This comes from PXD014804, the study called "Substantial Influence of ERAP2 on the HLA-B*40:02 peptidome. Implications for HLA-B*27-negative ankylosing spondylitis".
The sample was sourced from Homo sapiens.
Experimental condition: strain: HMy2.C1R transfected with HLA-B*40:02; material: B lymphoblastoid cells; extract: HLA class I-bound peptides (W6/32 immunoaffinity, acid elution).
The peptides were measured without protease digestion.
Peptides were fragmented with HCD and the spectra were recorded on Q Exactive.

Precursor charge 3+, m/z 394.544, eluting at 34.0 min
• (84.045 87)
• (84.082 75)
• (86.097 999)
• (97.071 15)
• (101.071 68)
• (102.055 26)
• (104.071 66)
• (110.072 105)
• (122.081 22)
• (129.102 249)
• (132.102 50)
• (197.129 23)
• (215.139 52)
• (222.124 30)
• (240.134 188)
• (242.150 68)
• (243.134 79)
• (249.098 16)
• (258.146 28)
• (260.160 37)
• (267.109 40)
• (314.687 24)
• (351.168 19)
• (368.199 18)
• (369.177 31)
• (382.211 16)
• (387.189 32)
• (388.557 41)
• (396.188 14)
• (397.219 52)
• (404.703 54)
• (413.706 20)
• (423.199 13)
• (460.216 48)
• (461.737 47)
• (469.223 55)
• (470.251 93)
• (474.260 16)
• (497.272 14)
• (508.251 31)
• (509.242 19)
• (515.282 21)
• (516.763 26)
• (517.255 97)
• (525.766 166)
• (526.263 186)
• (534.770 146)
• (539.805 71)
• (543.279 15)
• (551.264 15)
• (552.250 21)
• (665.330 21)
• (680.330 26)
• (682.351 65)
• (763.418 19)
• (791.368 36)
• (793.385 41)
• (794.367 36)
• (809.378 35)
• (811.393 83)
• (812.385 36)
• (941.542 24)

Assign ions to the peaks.
* 84.05 = immonium E-H2O
* 84.08 = immonium K-NH3
* 86.10 = immonium L/I
* 101.07 = immonium Q
* 102.06 = immonium E
* 110.07 = immonium H
* 132.10 = y1
* 215.14 = a2
* 240.13 = EK-H2O internal
* 242.15 = y2-H2O
* 243.13 = b2
* 249.10 = EH-H2O internal
* 258.15 = EK internal
* 260.16 = y2
* 267.11 = EH internal
* 369.18 = EKE-H2O internal
* 387.19 = EKE internal
* 397.22 = y3
* 423.20 = GVEH internal
* 461.74 = b8++
* 470.25 = y8++
* 508.25 = y4-H2O
* 509.24 = y4-NH3
* 516.76 = b9-H2O++
* 517.26 = b9-NH3++
* 525.77 = b9++
* 526.26 = y4
* 534.77 = y9++
* 665.33 = y6-NH3
* 682.35 = y6
* 793.39 = y7-H2O
* 794.37 = y7-NH3
* 811.39 = y7

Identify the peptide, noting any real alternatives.
IEKEGVEHQL, secure, 99%

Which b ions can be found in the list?
b2, b8 and b9.

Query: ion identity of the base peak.
The peak at m/z 86.097 belongs to immonium L/I, i.e. the immonium ion of leucine or isoleucine.

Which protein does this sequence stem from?
Aurora kinase B (AURKB, Q96GD4), residues 113 to 122.